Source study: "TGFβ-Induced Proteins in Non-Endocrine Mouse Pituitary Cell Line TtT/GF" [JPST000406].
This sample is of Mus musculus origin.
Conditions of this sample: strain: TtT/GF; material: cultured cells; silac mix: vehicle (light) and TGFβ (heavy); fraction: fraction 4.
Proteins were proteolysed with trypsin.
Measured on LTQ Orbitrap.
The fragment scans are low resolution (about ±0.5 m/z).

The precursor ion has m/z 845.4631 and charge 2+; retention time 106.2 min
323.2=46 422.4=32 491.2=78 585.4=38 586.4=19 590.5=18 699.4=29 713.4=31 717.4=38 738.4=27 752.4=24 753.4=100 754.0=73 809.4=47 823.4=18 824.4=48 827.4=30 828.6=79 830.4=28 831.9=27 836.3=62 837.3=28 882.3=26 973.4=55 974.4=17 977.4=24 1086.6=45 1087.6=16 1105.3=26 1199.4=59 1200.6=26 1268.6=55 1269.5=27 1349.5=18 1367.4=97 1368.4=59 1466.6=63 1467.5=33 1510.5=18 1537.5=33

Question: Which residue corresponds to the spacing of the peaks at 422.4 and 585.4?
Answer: Taking the difference yields 163.0, in agreement with tyrosine (Y), residue mass 163.1.

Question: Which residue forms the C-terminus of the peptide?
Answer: K, lysine.

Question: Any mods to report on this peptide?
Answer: Yes. To report: a heavy SILAC label on K14.

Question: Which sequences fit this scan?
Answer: TLFLELMEQYVVAK(+6.02) (98%)

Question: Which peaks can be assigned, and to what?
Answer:
mz,ion
323.2,y3
422.4,y4
585.4,y5
713.4,y6
973.4,y8
1086.6,y9
738.4,y12 2+
717.4,b6
977.4,b8
1268.6,b10
699.4,b6-H2O
830.4,b7-H2O
1349.5,b11-H2O
836.3,precursor-H2O 2+
974.4,y8 M+1
1269.5,b10 M+1

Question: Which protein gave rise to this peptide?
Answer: Plexin-B2 (Plxnb2, B2RXS4), residues 1375 to 1388; number of other genes with the same peptide: 1.

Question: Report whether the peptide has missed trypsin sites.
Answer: No site was missed.